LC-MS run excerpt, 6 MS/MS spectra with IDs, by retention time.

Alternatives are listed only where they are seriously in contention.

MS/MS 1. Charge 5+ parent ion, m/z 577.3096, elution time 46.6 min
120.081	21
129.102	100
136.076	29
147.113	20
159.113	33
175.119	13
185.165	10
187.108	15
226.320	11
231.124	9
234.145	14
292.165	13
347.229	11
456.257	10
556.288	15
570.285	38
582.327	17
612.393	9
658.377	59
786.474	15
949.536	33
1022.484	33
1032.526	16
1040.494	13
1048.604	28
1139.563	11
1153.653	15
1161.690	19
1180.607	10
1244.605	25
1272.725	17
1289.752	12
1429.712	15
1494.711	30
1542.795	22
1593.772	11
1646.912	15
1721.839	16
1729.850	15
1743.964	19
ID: C(cam)GSKDNIKHVPGGGSVQIVYKPVDLSK 99%
Calculated monoisotopic mass: 2881.5120 Da | Matched intensity: 72% | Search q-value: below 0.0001 | Protein match: Microtubule-associated protein (Mapt, F1LST4) | Residues: 602-628 | Residues whose order the peaks leave open: C1-H9, G12-S15, P22-D24
Peaks accounted for:
  147.113 y1
  234.145 y2
  347.229 y3
  658.377 y6
  786.474 y7
  949.536 y8
  1048.604 y9
  1161.690 y10
  1289.752 y11
  1646.912 y16
  1743.964 y17
  1040.494 b9
  1139.563 b10
  570.285 b10(2+)
  1494.711 b15
  1593.772 b16
  1721.839 b17
  129.102 y1-H2O
  1272.725 y11-NH3
  1022.484 b9-H2O
  159.113 SV-CO internal
  187.108 SV internal
  292.165 YK internal
  136.076 immonium Y

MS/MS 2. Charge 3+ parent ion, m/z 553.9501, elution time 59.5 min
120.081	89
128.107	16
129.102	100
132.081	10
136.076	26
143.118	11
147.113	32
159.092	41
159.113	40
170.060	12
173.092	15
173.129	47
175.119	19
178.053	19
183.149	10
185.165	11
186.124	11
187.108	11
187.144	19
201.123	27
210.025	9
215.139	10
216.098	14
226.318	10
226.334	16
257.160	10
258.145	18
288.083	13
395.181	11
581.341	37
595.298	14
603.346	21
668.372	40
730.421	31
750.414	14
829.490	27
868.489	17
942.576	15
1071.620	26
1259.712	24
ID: WYEEALSISPTHVK 90%
Calculated monoisotopic mass: 1658.8304 Da | Matched intensity: 31% | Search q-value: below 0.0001 | Protein match: Tetratricopeptide repeat protein 7B (Ttc7b, A0A8I6A7F1) | Residues: 823-836 | Residues whose order the peaks leave open: W1-L6, S7-I8, P10-V13
Peaks accounted for:
  147.113 y1
  581.341 y5
  668.372 y6
  868.489 y8
  129.102 y1-H2O
  136.076 immonium Y
  159.092 immonium W
Another precursor seems to contribute: VTDDGVELVAENLRK (3+), giving b2 201.123, y6 730.421, y7 829.490, y8 942.576, y9 1071.620

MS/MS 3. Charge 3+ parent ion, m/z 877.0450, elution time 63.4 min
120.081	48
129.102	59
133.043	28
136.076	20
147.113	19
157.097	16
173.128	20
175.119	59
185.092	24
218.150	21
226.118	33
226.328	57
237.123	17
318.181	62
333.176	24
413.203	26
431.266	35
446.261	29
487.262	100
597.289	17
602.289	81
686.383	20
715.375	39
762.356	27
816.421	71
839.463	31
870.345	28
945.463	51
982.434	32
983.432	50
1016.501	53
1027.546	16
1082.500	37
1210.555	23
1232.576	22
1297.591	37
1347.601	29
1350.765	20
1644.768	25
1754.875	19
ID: SSC(cam)SEYSPSPSLDSEAETLDGGPTR 90%
Calculated monoisotopic mass: 2628.1133 Da | Matched intensity: 44% | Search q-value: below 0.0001 | Protein match: Protein bassoon (Bsn, O88778) | Residues: 1116-1140 | Residues whose order the peaks leave open: S1-S9, P10-L12, S14-E15, G21-T24
Peaks accounted for:
  175.119 y1
  487.262 y5
  602.289 y6
  715.375 y7
  816.421 y8
  945.463 y9
  1016.501 y10
  1232.576 y12
  1347.601 y13
  1644.768 y16
  413.203 PSLD internal
  597.289 PSPSLD internal
  133.043 immonium C(cam)
  136.076 immonium Y

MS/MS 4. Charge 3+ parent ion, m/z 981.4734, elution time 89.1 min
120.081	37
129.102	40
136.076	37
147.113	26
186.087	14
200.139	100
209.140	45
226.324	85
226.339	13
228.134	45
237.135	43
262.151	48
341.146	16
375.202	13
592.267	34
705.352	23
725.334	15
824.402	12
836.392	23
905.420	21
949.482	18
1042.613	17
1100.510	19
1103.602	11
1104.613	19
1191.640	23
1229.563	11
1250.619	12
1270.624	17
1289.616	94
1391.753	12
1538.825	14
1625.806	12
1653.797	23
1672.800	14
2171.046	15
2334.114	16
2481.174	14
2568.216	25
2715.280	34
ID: NIFSFYLNRDPTGQPGGELMLGGTDSR 90%
Calculated monoisotopic mass: 2941.4029 Da | Matched intensity: 60% | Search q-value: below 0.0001 | Protein match: Cathepsin D (Ctsd, P24268) | Residues: 222-248 | Residues whose order the peaks leave open: N1-I2, L7-D10, P11-Q14, P15-E18, G22-D25, S26-R27
Peaks accounted for:
  262.151 y2
  592.267 y6
  705.352 y7
  836.392 y8
  949.482 y9
  1289.616 y13
  1672.800 y17
  2171.046 y21
  2334.114 y22
  2481.174 y23
  2568.216 y24
  2715.280 y25
  228.134 b2
  375.202 b3
  1270.624 b10
  1653.797 b14
  200.139 a2
  1625.806 a14
  186.087 GQ internal
  341.146 PGGE internal
  120.081 immonium F
  136.076 immonium Y

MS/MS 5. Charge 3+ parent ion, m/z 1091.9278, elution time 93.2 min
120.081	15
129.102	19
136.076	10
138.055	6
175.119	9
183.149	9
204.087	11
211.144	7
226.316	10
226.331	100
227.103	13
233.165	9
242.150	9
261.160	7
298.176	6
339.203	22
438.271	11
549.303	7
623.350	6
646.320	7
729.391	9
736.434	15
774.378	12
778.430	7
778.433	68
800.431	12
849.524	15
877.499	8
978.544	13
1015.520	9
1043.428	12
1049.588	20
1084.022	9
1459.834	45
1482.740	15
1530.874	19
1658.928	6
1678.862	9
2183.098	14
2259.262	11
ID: LFADAQQLQPLQVYQAPLSLATVPHQALGR 90%
Calculated monoisotopic mass: 3272.7670 Da | Matched intensity: 55% | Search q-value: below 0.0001 | Protein match: Histone deacetylase (Hdac5, A0A8I6G4R8) | Residues: 619-648 | Residues whose order the peaks leave open: L1-F2, A3-Q6, L8-Q9, P10-Y14, P17-L20, P24-G29
Peaks accounted for:
  175.119 y1
  778.433 y7
  877.499 y8
  978.544 y9
  1049.588 y10
  1459.834 y14
  1530.874 y15
  1658.928 y16
  2259.262 y21
  261.160 b2
  646.320 b6
  774.378 b7
  1015.520 b9
  233.165 a2
  183.149 PL-CO internal
  211.144 PL internal
  242.150 QL internal
  298.176 PLS internal
  339.203 LQP internal
  438.271 PLQV internal
  729.391 PLQVYQ internal
  120.081 immonium F
  136.076 immonium Y

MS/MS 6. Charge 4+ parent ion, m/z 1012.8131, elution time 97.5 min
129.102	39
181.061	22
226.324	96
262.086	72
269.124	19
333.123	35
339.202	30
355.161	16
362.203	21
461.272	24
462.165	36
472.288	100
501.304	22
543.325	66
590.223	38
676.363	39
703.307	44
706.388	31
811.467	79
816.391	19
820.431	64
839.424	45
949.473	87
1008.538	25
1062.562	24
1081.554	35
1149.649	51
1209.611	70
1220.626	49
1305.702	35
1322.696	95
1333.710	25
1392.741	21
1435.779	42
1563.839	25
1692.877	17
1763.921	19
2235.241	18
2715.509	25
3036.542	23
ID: LKTSAPGGVPLQPQELEFTKLPNGLVIASLENYAPLSR 90%
Calculated monoisotopic mass: 4047.2045 Da | Matched intensity: 41% | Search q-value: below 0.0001 | Protein match: Cytochrome b-c1 complex subunit 2, mitochondrial (Uqcrc2, P32551) | Residues: 22-59 | Residues whose order the peaks leave open: L1-A5, P6-V9, P10-L21, P22-V26, A28-S29, P35-R38
Peaks accounted for:
  472.288 y4
  543.325 y5
  706.388 y6
  820.431 y7
  949.473 y8
  1062.562 y9
  1220.626 y11
  1333.710 y12
  501.304 b5
  811.467 b9
  2235.241 b21
  2715.509 b26
  1392.741 y25-H2O(2+)
  269.124 PNG internal
  339.202 PLQ internal
  355.161 PQE internal
Another precursor seems to contribute: NM(ox)AEQIIQEIYSQVQSK (2+), giving b2 262.086, b3 333.123, y3 362.203, y4 461.272, b4 462.165, b5 590.223, y6 676.363, b6 703.307, b7 816.391, y7 839.424, y9 1081.554, y10 1209.611, y11 1322.696, y12 1435.779, y13 1563.839, y14 1692.877, y15 1763.921

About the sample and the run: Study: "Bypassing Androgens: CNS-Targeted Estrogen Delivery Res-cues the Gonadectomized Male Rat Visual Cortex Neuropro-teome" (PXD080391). This sample is of Rattus norvegicus origin. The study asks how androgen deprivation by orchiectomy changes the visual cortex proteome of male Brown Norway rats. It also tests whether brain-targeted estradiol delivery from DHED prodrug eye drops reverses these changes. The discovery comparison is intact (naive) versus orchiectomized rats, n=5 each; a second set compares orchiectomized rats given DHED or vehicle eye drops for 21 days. Visual cortex homogenized in 8 M urea, reduced, alkylated, trypsin digested, C18 cleanup; nanoLC on PepMap Neo C18 with Orbitrap Exploris 480, positive mode, DDA (90 min gradient) and DIA (60 min, variable 8 m/z windows). Experimental condition: strain: Brown Norway; material: visual cortex; treatment: orchiectomy. The digestion used trypsin. Instrument for these spectra: Orbitrap Exploris 480.